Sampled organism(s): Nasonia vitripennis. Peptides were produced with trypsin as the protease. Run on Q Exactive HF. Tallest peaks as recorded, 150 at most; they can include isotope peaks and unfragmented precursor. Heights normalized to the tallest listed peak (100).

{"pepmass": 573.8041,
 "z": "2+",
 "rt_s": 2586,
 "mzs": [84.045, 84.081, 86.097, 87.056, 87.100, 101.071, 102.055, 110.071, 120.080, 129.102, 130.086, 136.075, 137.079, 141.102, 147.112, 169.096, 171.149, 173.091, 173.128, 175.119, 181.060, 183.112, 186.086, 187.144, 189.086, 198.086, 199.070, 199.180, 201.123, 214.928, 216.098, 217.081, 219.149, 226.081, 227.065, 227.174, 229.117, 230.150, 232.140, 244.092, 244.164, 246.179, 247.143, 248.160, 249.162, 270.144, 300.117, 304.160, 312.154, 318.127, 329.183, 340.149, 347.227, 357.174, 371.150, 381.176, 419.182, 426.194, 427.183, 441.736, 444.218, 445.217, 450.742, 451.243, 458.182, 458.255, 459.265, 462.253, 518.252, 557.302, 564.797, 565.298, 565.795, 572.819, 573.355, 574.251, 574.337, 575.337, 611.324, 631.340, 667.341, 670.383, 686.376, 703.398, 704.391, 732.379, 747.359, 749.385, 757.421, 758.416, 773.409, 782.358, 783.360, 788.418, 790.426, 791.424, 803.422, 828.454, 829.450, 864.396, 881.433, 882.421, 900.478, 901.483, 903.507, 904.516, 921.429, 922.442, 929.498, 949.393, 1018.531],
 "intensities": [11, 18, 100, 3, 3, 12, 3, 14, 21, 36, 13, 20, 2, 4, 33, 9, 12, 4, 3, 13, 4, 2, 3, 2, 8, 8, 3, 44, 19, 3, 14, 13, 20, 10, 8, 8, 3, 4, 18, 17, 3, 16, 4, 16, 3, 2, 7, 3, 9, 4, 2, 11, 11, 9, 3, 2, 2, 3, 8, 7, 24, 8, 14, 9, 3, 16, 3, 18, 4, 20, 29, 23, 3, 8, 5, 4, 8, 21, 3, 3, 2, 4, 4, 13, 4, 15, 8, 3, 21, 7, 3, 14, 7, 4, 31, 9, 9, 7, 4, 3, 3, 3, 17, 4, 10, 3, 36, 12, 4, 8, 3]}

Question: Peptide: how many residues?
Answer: Number of residues: 10.

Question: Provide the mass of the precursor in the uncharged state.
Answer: 1145.594 Da [(m/z − 1.00728) × 2].

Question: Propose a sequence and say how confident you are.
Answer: QDLSQLDVTK
Probability correct: 99%
Other possibilities: none

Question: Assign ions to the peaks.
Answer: 84.045 [Q-NH3 immonium], 84.081 [K-NH3 immonium], 86.097 [L/I immonium], 87.100 [L/I immonium isotope], 101.071 [a1], 129.102 [y1-H2O], 130.086 [y1-NH3], 147.112 [y1], 173.128 [int. LS-CO], 183.112 [int. LS-H2O], 201.123 [int. LS], 216.098 [a2], 226.081 [b2-H2O], 227.065 [b2-NH3], 229.117 [int. DL], 230.150 [y2-H2O], 244.092 [b2], 248.160 [y2], 249.162 [y2 isotope], 329.183 [a3], 340.149 [b3-NH3], 347.227 [y3], 357.174 [b3], 426.194 [b4-H2O], 427.183 [b4-NH3], 462.253 [y4], 564.797 [parent-H2O++], 565.298 [parent-H2O++ isotope], 565.795 [parent-H2O++ 2nd isotope], 667.341 [b6-H2O], 686.376 [y6-NH3], 703.398 [y6], 773.409 [y7-NH3], 782.358 [b7-H2O], 783.360 [b7-H2O isotope], 790.426 [y7], 791.424 [y7 isotope], 881.433 [b8-H2O], 882.421 [b8-NH3], 903.507 [y8], 904.516 [y8 isotope], 1018.531 [y9]